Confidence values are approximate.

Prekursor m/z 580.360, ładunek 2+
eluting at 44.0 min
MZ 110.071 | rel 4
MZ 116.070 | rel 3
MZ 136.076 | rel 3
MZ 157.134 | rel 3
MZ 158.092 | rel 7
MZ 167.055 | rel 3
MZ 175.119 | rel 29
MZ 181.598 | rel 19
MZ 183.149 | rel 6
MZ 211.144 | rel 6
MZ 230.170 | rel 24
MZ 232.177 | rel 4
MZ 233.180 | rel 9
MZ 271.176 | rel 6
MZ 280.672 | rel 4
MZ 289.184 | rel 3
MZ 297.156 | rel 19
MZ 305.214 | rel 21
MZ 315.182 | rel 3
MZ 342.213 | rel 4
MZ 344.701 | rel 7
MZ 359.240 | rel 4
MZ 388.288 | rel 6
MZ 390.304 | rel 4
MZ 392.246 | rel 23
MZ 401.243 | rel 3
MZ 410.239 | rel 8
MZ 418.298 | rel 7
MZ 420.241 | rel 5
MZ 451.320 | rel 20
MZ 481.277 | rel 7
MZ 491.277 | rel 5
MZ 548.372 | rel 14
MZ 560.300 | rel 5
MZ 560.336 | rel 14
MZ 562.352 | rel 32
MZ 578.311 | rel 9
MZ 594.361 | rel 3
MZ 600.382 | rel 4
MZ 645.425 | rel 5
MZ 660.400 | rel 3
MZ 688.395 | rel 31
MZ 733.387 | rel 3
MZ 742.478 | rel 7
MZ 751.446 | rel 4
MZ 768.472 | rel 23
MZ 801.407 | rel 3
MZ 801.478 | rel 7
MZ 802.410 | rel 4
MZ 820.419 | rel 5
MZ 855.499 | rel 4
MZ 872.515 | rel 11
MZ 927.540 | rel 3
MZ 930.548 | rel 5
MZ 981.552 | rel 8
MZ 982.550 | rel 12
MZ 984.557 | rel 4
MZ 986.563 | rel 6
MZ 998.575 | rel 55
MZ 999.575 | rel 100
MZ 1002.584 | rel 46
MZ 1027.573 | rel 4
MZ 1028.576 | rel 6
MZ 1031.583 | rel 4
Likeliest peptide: [TMTpro]-SPAQIALR
Conf.: 0.99
Other contenders: none found
Chemical formula: C45[13C]7H91N13[15N]2O14
Theoretical neutral mass: 1158.7045 Da
Matched intensity: 31%
Bond coverage: 6 of 7
Protein match: Aldo-keto reductase family 1, member C19 (Akr1c19, G3X9Y6)
Residues: 251-258
Observed mass: 1158.705 Da
Order taken from the database: P2-A3
Identified fragments:
MZ 110.071 | rel 4 | id ?
MZ 116.070 | rel 3 | id ?
MZ 136.076 | rel 3 | id ?
MZ 157.134 | rel 3 | id ?
MZ 158.092 | rel 7 | id y1-NH3
MZ 167.055 | rel 3 | id ?
MZ 175.119 | rel 29 | id y1
MZ 181.598 | rel 19 | id ?
MZ 183.149 | rel 6 | id ?
MZ 211.144 | rel 6 | id ?
MZ 230.170 | rel 24 | id ?
MZ 232.177 | rel 4 | id ?
MZ 233.180 | rel 9 | id ?
MZ 271.176 | rel 6 | id y2-NH3
MZ 280.672 | rel 4 | id ?
MZ 289.184 | rel 3 | id ?
MZ 297.156 | rel 19 | id internal PAQ
MZ 305.214 | rel 21 | id cleaved tag
MZ 315.182 | rel 3 | id ?
MZ 342.213 | rel 4 | id y3-NH3
MZ 344.701 | rel 7 | id ?
MZ 359.240 | rel 4 | id y3
MZ 388.288 | rel 6 | id ?
MZ 390.304 | rel 4 | id ?
MZ 392.246 | rel 23 | id b1
MZ 401.243 | rel 3 | id ?
MZ 410.239 | rel 8 | id internal PAQI
MZ 418.298 | rel 7 | id ?
MZ 420.241 | rel 5 | id ?
MZ 451.320 | rel 20 | id ?
MZ 481.277 | rel 7 | id internal PAQIA
MZ 491.277 | rel 5 | id ?
MZ 548.372 | rel 14 | id ?
MZ 560.300 | rel 5 | id ?
MZ 560.336 | rel 14 | id b3
MZ 562.352 | rel 32 | id ?
MZ 578.311 | rel 9 | id ?
MZ 594.361 | rel 3 | id internal PAQIAL
MZ 600.382 | rel 4 | id y5
MZ 645.425 | rel 5 | id ?
MZ 660.400 | rel 3 | id a4
MZ 688.395 | rel 31 | id b4
MZ 733.387 | rel 3 | id ?
MZ 742.478 | rel 7 | id ?
MZ 751.446 | rel 4 | id y7-NH3
MZ 768.472 | rel 23 | id y7
MZ 801.407 | rel 3 | id ?
MZ 801.478 | rel 7 | id b5
MZ 802.410 | rel 4 | id ?
MZ 820.419 | rel 5 | id ?
MZ 855.499 | rel 4 | id ?
MZ 872.515 | rel 11 | id b6
MZ 927.540 | rel 3 | id ?
MZ 930.548 | rel 5 | id ?
MZ 981.552 | rel 8 | id ?
MZ 982.550 | rel 12 | id ?
MZ 984.557 | rel 4 | id ?
MZ 986.563 | rel 6 | id ?
MZ 998.575 | rel 55 | id ?
MZ 999.575 | rel 100 | id ?
MZ 1002.584 | rel 46 | id ?
MZ 1027.573 | rel 4 | id ?
MZ 1028.576 | rel 6 | id ?
MZ 1031.583 | rel 4 | id ?

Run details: Derived from Mus musculus. The digest was prepared with trypsin. Mass spectrometer Orbitrap Eclipse, fragmentation HCD.